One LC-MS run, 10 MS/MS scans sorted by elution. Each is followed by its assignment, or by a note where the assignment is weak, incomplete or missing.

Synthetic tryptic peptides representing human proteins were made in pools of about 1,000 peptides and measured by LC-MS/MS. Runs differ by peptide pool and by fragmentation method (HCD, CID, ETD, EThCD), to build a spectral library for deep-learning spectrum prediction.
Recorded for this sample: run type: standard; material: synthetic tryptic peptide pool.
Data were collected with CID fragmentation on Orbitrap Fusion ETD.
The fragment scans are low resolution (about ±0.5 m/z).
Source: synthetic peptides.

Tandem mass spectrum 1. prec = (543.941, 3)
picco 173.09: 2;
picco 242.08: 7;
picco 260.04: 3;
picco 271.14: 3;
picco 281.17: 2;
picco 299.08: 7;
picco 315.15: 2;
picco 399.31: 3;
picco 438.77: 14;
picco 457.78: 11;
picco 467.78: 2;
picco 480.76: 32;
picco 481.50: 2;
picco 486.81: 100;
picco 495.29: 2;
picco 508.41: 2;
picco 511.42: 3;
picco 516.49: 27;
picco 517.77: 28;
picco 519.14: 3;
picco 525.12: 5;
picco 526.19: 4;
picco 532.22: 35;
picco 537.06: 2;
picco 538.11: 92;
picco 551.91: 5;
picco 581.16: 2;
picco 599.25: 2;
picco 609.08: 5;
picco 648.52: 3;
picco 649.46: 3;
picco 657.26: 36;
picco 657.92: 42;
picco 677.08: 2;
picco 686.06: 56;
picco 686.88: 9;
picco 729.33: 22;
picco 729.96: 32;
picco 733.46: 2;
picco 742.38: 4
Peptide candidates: {"GDSGPNAPHRTPQPAK": "high"}
Monoisotopic mass: 1628.8019 Da; Matched intensity: 49%; Bond coverage: 10 of 15
Labelled peaks: [(173.09, "b2"), (242.08, "b3-H2O"), (260.04, "b3"), (299.08, "b4-H2O"), (315.15, "y3"), (399.31, "y7(2+)"), (438.77, "y12(3+)"), (457.78, "y13(3+)"), (467.78, "y8(2+)"), (516.49, "y9(2+)"), (538.11, "precursor-H2O(3+)"), (551.91, "y10(2+)"), (581.16, "b7-H2O"), (599.25, "b7"), (609.08, "y11(2+)"), (657.26, "y12(2+)"), (686.06, "y13(2+)"), (729.33, "y14(2+)"), (742.38, "b15(2+)")]

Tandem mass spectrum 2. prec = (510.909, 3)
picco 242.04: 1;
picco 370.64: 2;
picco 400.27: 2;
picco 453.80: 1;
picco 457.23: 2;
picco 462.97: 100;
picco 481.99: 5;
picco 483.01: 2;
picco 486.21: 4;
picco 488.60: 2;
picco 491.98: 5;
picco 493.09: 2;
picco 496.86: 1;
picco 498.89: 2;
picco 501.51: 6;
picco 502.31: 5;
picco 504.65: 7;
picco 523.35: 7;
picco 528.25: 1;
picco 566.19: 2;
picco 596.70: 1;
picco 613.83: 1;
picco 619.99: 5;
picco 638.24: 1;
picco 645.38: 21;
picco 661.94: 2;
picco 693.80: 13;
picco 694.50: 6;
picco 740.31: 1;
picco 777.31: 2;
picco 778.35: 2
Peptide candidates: {"SGPPM[+15.9949]PHAPDQPGAR": "high"}
Monoisotopic mass: 1529.7045 Da; Matched intensity: 70%; Bond coverage: 4 of 14
Labelled peaks: [(462.97, "y13(3+)"), (481.99, "y14(3+)"), (486.21, "b5"), (523.35, "y10(2+)"), (645.38, "y12(2+)"), (693.80, "y13(2+)")]

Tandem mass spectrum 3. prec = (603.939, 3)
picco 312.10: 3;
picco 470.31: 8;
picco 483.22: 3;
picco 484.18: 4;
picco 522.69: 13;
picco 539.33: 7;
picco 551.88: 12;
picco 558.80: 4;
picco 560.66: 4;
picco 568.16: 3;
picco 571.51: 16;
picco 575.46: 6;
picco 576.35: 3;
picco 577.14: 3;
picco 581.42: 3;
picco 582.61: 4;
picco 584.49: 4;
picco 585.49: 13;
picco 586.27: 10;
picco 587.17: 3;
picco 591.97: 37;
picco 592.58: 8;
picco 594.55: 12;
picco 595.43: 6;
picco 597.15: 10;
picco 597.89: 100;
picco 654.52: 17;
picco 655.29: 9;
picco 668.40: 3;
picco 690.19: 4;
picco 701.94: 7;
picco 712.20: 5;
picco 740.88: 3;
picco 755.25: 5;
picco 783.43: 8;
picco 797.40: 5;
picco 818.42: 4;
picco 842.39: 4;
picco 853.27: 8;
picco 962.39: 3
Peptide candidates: {"EDYGKDYPSSENLHR": "high"}
Monoisotopic mass: 1808.7966 Da; Matched intensity: 51%; Bond coverage: 10 of 14
Labelled peaks: [(312.10, "y2"), (470.31, "y8(2+)"), (522.69, "y13(3+)"), (539.33, "y4"), (551.88, "y9(2+)"), (571.51, "b10(2+)"), (597.89, "precursor-H2O(3+)"), (668.40, "y5"), (690.19, "b6-H2O"), (701.94, "y12(2+)"), (755.25, "y6"), (783.43, "y13(2+)"), (818.42, "b14(2+)"), (842.39, "y7")]

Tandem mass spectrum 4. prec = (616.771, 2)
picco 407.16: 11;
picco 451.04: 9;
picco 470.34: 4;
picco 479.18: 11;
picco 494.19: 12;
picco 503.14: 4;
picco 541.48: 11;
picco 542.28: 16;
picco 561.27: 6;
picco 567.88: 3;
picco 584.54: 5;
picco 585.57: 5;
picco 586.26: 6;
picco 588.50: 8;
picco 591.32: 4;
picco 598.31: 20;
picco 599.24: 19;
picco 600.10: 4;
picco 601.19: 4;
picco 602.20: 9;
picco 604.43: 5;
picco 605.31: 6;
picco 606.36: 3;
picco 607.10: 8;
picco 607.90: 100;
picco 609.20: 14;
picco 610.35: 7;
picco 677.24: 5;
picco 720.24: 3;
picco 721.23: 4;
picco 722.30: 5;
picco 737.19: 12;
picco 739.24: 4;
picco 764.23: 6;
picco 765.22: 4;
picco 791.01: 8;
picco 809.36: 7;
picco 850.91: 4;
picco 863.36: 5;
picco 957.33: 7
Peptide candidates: {"QFGYQDSPGPH": "high"}
Monoisotopic mass: 1231.5258 Da; Matched intensity: 51%; Bond coverage: 5 of 10
Labelled peaks: [(407.16, "y4"), (479.18, "b4-NH3"), (494.19, "y5"), (607.10, "b5-NH3"), (607.90, "precursor-H2O(2+)"), (609.20, "y6"), (610.35, "y6 isotope"), (720.24, "y7-NH3"), (721.23, "b6-H2O"), (722.30, "b6-NH3"), (737.19, "y7"), (739.24, "b6"), (957.33, "y9")]

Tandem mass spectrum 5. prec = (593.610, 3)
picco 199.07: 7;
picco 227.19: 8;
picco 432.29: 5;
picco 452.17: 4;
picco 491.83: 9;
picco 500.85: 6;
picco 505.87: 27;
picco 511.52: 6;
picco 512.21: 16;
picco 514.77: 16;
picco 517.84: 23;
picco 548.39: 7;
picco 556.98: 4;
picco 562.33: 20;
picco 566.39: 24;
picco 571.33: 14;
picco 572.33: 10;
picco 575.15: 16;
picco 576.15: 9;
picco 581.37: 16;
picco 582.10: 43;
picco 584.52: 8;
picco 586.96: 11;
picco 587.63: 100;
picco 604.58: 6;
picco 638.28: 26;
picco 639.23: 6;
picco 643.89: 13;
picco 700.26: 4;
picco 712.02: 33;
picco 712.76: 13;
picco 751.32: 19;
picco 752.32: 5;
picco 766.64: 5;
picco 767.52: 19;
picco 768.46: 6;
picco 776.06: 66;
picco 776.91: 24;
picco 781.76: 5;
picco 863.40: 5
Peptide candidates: {"ESYLHNHFIGEGM[+15.9949]TK": "high"}
Monoisotopic mass: 1777.8094 Da; Matched intensity: 47%; Bond coverage: 9 of 14
Labelled peaks: [(199.07, "b2-H2O"), (432.29, "b7-H2O(2+)"), (452.17, "y4"), (514.77, "b8(2+)"), (562.33, "b9-H2O(2+)"), (566.39, "y10-H2O(2+)"), (571.33, "b9(2+)"), (575.15, "y10(2+)"), (581.37, "y5"), (587.63, "precursor-H2O(3+)"), (638.28, "y6"), (639.23, "y6 isotope"), (643.89, "y11(2+)"), (700.26, "y12(2+)"), (751.32, "y7"), (752.32, "y7 isotope"), (766.64, "b13(2+)"), (781.76, "y13(2+)"), (863.40, "b7-H2O")]

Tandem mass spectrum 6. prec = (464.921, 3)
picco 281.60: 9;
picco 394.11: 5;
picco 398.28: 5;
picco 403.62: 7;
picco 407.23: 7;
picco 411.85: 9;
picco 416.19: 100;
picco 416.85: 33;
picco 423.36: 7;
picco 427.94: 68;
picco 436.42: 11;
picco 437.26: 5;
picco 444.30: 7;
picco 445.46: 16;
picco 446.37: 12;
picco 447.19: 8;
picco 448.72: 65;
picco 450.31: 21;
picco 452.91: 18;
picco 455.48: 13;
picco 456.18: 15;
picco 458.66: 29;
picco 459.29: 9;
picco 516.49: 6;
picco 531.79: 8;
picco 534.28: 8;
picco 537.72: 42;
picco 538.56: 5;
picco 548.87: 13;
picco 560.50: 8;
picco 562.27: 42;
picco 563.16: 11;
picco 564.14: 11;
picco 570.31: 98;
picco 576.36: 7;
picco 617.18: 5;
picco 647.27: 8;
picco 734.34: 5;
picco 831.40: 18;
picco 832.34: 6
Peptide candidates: {"EVHVPPSSAVSGVK": "medium"}
Labelled peaks: [(281.60, "b5(2+)"), (407.23, "y9-H2O(2+)"), (416.19, "y9(2+)"), (452.91, "b9(2+)"), (534.28, "a5"), (560.50, "y6"), (562.27, "b5"), (563.16, "b5 isotope"), (647.27, "y7"), (734.34, "y8"), (831.40, "y9"), (832.34, "y9 isotope")]

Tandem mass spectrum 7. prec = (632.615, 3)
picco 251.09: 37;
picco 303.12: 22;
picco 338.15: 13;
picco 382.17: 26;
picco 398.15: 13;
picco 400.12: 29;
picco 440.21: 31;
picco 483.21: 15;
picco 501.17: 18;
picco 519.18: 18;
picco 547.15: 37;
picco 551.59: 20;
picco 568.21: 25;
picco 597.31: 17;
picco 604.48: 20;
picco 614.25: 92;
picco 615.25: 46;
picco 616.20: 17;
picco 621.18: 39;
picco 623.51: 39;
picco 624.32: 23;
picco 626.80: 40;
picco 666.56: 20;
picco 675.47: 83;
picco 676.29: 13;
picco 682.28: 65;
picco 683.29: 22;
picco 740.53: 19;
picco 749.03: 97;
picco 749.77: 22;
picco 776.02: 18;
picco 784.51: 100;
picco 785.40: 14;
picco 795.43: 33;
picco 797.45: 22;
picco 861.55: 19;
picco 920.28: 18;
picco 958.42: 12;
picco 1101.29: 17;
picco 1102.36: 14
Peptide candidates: {"C[+39.9949]GKAFSC[+57.0215]GSYLNQHQR": "medium"}
Labelled peaks: [(303.12, "y2"), (382.17, "b4-H2O"), (400.12, "b4"), (440.21, "y3"), (519.18, "a5"), (547.15, "b5"), (551.59, "y9(2+) or b10(2+)"), (568.21, "y4"), (626.80, "precursor-H2O(3+)"), (675.47, "y11(2+)"), (682.28, "y5"), (683.29, "y5 isotope"), (749.03, "y12(2+)"), (784.51, "y13(2+)"), (795.43, "y6"), (797.45, "b14(2+)"), (861.55, "b15(2+)"), (920.28, "b9-H2O"), (958.42, "y7"), (1101.29, "b10"), (1102.36, "b10 isotope")]

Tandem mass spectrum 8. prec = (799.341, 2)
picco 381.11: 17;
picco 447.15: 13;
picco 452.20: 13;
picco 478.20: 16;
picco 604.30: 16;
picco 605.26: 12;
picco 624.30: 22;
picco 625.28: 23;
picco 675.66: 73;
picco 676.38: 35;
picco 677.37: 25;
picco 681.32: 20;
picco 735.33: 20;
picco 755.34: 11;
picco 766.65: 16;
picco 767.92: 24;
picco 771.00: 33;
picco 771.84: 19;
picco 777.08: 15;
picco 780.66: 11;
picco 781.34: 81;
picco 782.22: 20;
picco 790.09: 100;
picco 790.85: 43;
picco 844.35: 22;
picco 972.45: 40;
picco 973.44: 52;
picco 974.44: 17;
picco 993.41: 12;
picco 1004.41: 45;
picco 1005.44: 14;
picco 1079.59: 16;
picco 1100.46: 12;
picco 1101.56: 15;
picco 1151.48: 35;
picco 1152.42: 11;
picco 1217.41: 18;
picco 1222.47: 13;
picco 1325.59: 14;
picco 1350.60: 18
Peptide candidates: {"DEMAFC[+57.0215]YTQAPHK": "high"}
Monoisotopic mass: 1596.6701 Da; Matched intensity: 31%; Bond coverage: 7 of 12
Labelled peaks: [(381.11, "y3"), (447.15, "b4"), (452.20, "y4"), (681.32, "y6"), (790.09, "precursor-H2O(2+)"), (844.35, "y7"), (1004.41, "y8"), (1005.44, "y8 isotope"), (1151.48, "y9"), (1152.42, "y9 isotope"), (1217.41, "b10"), (1222.47, "y10")]

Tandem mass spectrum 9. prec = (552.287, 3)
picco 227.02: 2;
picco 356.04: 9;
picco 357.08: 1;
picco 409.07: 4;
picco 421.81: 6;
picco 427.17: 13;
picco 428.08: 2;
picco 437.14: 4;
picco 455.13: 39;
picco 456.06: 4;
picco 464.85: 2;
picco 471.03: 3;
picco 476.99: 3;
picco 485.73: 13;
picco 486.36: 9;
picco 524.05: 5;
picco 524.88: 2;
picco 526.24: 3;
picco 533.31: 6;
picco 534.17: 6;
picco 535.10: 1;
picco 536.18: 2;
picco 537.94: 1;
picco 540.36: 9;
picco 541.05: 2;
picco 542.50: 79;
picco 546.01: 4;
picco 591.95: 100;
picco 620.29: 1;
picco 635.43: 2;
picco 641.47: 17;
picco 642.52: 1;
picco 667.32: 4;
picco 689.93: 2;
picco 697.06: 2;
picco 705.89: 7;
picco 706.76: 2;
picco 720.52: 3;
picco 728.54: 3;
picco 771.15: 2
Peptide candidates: {"EDEVVLQC[+57.0215]IATIHK": "fairly high"}
Monoisotopic mass: 1653.8396 Da; Matched intensity: 75%; Bond coverage: 6 of 13
Labelled peaks: [(356.04, "b3-H2O or y9-H2O(3+)"), (421.81, "y7(2+)"), (455.13, "b4-H2O"), (456.06, "b4-H2O isotope"), (471.03, "y12(3+)"), (485.73, "y8(2+)"), (533.31, "y9-H2O(2+)"), (542.50, "y9(2+)"), (591.95, "y10(2+)"), (641.47, "y11(2+)"), (667.32, "b6-H2O"), (705.89, "y12(2+)")]

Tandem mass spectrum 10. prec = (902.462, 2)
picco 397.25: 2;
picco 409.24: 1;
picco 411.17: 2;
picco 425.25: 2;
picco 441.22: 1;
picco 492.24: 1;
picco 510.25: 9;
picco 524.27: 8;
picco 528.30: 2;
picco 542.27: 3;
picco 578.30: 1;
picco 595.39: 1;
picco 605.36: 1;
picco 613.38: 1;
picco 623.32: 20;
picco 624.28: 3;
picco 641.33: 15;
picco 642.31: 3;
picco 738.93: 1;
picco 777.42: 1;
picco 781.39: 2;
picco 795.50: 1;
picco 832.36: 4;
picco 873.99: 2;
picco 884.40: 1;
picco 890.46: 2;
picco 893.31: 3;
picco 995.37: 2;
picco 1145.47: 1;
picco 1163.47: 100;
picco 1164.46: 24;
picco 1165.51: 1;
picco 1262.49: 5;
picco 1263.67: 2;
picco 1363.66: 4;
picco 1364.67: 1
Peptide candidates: {"VDLLTVPAVDTQM[+15.9949]ETR": "fairly high"}
Monoisotopic mass: 1802.9084 Da; Matched intensity: 81%; Bond coverage: 3 of 15
Labelled peaks: [(524.27, "b5-H2O"), (542.27, "b5"), (623.32, "b6-H2O"), (641.33, "b6"), (642.31, "b6 isotope"), (890.46, "b9-H2O"), (893.31, "precursor-H2O(2+)"), (1163.47, "y10"), (1164.46, "y10 isotope"), (1262.49, "y11"), (1263.67, "y11 isotope"), (1363.66, "y12"), (1364.67, "y12 isotope")]